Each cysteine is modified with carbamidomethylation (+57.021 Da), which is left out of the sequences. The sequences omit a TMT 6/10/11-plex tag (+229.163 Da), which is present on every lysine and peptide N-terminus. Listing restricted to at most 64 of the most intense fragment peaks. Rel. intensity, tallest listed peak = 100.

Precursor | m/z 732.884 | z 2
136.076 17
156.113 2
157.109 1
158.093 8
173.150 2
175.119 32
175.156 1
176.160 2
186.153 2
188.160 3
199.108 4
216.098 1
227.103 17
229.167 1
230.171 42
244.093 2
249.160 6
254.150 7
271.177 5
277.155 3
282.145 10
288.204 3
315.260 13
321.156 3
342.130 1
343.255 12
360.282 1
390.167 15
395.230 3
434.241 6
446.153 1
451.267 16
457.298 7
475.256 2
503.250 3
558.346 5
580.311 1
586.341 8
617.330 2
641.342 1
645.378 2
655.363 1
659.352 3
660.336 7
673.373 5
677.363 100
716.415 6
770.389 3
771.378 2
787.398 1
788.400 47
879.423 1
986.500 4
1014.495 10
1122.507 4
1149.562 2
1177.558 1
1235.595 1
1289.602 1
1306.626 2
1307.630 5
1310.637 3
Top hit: INESDPEYLR
Chance of being right: 99%
Elemental formula: C61[13C]4H102N15[15N]O22 | Calculated monoisotopic mass: 1463.7459 Da | Matched intensity: 87% | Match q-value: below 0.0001 | Protein: Gamma-adducin (Add3, Q9QYB5) | Organism: Mus musculus | Observed mass: 1463.753 Da
Fragment annotation:
136.076 17 Imm-Y
156.113 2 none
157.109 1 y1-H2O
158.093 8 y1-NH3
173.150 2 none
175.119 32 y1
175.156 1 none
176.160 2 none
186.153 2 none
188.160 3 none
199.108 4 PE-CO internal
216.098 1 NE-CO internal
227.103 17 PE internal
229.167 1 none
230.171 42 whole tag
244.093 2 NE internal
249.160 6 YL-CO internal
254.150 7 none
271.177 5 y2-NH3
277.155 3 YL internal
282.145 10 none
288.204 3 y2
315.260 13 a1
321.156 3 none
342.130 1 DPE internal
343.255 12 b1
360.282 1 none
390.167 15 PEY internal
395.230 3 none
434.241 6 y3-NH3
446.153 1 NESD internal
451.267 16 y3
457.298 7 b2
475.256 2 none
503.250 3 PEYL internal
558.346 5 a3
580.311 1 y4
586.341 8 b3
617.330 2 none
641.342 1 none
645.378 2 a4
655.363 1 b4-H2O
659.352 3 y5-H2O
660.336 7 y5-NH3
673.373 5 b4
677.363 100 y5
716.415 6 none
770.389 3 b5-H2O
771.378 2 b5-NH3
787.398 1 none
788.400 47 b5
879.423 1 y7
986.500 4 a7
1014.495 10 b7
1122.507 4 y9
1149.562 2 a8
1177.558 1 b8
1235.595 1 none
1289.602 1 none
1306.626 2 none
1307.630 5 none
1310.637 3 none

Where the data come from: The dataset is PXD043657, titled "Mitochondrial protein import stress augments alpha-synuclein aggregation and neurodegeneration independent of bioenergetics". The sample was prepared from Mus musculus. Recorded for this sample: material: spinal cord, Triton X-100 insoluble fraction; extract: 0.5% Triton X-100 insoluble fraction. For digestion, trypsin was used. The data come from Orbitrap Fusion Lumos.